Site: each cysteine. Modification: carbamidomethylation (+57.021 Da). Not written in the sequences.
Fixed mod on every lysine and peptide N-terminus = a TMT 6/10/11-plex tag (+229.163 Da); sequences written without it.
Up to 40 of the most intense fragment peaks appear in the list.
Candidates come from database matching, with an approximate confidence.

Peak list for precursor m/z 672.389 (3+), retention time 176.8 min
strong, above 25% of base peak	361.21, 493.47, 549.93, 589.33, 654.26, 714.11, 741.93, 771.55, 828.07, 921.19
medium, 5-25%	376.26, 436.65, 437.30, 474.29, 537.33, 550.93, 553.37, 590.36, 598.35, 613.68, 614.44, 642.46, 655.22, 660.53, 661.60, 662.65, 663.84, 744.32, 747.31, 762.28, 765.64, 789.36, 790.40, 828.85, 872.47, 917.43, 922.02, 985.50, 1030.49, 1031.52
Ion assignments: y_2 361.21 | y_3 474.29 | y_4 589.33 | y_6 789.36 | y_7 917.43 | y_8 1030.49 | b_5 744.32 | b_6 872.47 | b_7 985.50 | b_7^2 493.47 | b_8^2 549.93 | b_11^2 714.11 | b_12^2 771.55 | b_13^2 828.07 | b_14^2 921.19 | b_4-18 598.35 | b_10-18^2 661.60 | y_4 iso1 590.36 | y_6 iso1 790.40 | y_8 iso1 1031.52
Best match: LSSVQQILQLSDLWR
Match probability: 0.99
PTMs: only the fixed ones | Theoretical neutral mass: 2014.1414 Da | Matched intensity: 68% | Bonds covered: 9 of 14 | Protein match: Uncharacterized protein KIAA2013 (KIAA2013, Q8IYS2) | Residues: 417-431 | Organism: Homo sapiens | Precursor neutral mass: 2014.145 Da | Residues whose order the peaks leave open: L1-Q5, L10-S11

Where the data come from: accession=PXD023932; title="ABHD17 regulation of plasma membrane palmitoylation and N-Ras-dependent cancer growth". Sample organism: Homo sapiens. Experimental condition: strain: OCI-AML3; material: cells. The digesting enzyme was trypsin. Spectra were acquired by CID fragmentation. Fragment masses are of low resolution, good to about 0.5 m/z.